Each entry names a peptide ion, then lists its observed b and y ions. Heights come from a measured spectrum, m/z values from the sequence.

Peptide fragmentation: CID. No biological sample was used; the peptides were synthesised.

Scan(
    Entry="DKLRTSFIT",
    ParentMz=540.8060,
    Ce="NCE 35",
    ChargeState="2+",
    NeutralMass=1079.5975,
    mzs=np.array([233.150, 244.129, 357.213, 424.735, 467.250, 481.277, 483.293, 513.314, 614.362, 701.394, 724.399, 837.483, 848.462, 961.547]),
    intensities=np.array([8, 2, 2, 11, 69, 100, 11, 7, 2, 4, 5, 12, 20, 8]),
    ann=["y2", "b2", "b3", "b7 2+", "y4", "b8 2+", "y8 2+", "b4", "b5", "b6", "y6", "y7", "b7", "b8"]
)

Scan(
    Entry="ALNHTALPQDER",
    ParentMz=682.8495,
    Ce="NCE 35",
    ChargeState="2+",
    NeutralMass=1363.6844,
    mzs=np.array([304.162, 419.188, 436.230, 533.767, 537.278, 547.247, 590.789, 608.315, 644.300, 647.331, 721.399, 757.384, 828.421, 929.469, 946.510, 1061.537, 1066.528, 1180.571, 1190.580]),
    intensities=np.array([59, 3, 10, 22, 25, 2, 31, 23, 100, 3, 56, 36, 63, 56, 3, 56, 10, 2, 4]),
    ann=["y2", "y3", "b4", "y9 2+", "b5", "y4", "y10 2+", "b6", "y5", "y11 2+", "b7", "y6", "y7", "y8", "b9", "b10", "y9", "y10", "b11"]
)

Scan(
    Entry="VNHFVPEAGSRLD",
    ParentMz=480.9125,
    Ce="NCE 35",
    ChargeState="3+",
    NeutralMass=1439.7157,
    mzs=np.array([274.145, 299.161, 309.664, 347.687, 403.230, 412.208, 422.712, 447.727, 472.246, 490.262, 498.246, 519.754, 547.283, 597.314, 618.321, 654.346, 694.367, 747.363, 823.410, 844.416, 894.447]),
    intensities=np.array([2, 2, 16, 6, 3, 27, 100, 43, 7, 7, 1, 1, 36, 52, 21, 8, 12, 3, 8, 2, 1]),
    ann=["y5 2+", "b5 2+", "y6 2+", "b6 2+", "y3", "b7 2+", "y8 2+", "b8 2+", "y9 2+", "y4", "b4", "b10 2+", "y5", "b5", "y6", "b12 2+", "b6", "y7", "b7", "y8", "b8"]
)

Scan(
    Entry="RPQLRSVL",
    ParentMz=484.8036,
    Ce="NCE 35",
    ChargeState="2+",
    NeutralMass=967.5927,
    mzs=np.array([231.170, 237.655, 254.161, 318.202, 326.206, 369.722, 382.220, 406.753, 419.256, 474.303, 495.304, 587.388, 651.405, 715.446, 812.499]),
    intensities=np.array([3, 2, 12, 12, 53, 43, 6, 27, 100, 3, 11, 9, 2, 11, 73]),
    ann=["y2", "y4 2+", "b2", "y3", "b5 2+", "b6 2+", "b3", "y7 2+", "b7 2+", "y4", "b4", "y5", "b5", "y6", "y7"]
)

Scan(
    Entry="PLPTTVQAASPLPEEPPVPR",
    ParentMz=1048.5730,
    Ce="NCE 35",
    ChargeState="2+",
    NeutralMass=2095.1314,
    mzs=np.array([409.245, 468.293, 510.292, 565.346, 609.361, 694.388, 737.419, 808.456, 844.454, 879.493, 920.484, 943.505, 966.525, 1000.047, 1033.568, 1130.620, 1176.662, 1217.652, 1273.715, 1288.690, 1359.727, 1402.758, 1487.785, 1531.800, 1586.854, 1687.901, 1824.974, 1886.002]),
    intensities=np.array([3, 1, 4, 48, 5, 9, 10, 17, 3, 27, 62, 49, 51, 2, 5, 100, 33, 73, 2, 44, 27, 6, 27, 44, 7, 3, 12, 1]),
    ann=["b4", "y4", "b5", "y5", "b6", "y6", "b7", "b8", "y16 2+", "b9", "y8", "y18 2+", "b10", "y19 2+", "y9", "y10", "b12", "y11", "b13", "y12", "y13", "b14", "y14", "b15", "y15", "y16", "b18", "y18"]
)